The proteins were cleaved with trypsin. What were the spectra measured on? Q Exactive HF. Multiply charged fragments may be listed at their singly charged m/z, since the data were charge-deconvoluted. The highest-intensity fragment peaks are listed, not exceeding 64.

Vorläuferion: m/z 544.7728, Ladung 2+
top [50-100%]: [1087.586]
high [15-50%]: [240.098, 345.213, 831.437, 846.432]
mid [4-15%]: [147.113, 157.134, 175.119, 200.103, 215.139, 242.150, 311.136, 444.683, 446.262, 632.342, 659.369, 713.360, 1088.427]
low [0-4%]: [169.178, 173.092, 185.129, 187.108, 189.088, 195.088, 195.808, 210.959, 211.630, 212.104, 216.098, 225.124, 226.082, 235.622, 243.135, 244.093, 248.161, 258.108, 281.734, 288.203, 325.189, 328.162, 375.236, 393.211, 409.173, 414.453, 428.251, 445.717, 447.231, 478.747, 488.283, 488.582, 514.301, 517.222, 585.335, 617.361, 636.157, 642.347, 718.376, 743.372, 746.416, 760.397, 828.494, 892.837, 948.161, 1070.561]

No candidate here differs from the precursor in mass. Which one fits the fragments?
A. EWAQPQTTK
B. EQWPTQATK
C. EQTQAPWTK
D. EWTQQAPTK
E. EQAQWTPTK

EQAQWTPTK, option E.

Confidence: firm, 99%
Annotation:
ion	m/z
y1	147.113
y2	248.161
y3	345.213
y4	446.262
y5	632.342
y6	760.397
y7	831.437
b2	258.108
y4-H2O	428.251
y6-NH3	743.372
b2-H2O	240.098
b3-H2O	311.136
internal QAQ	328.162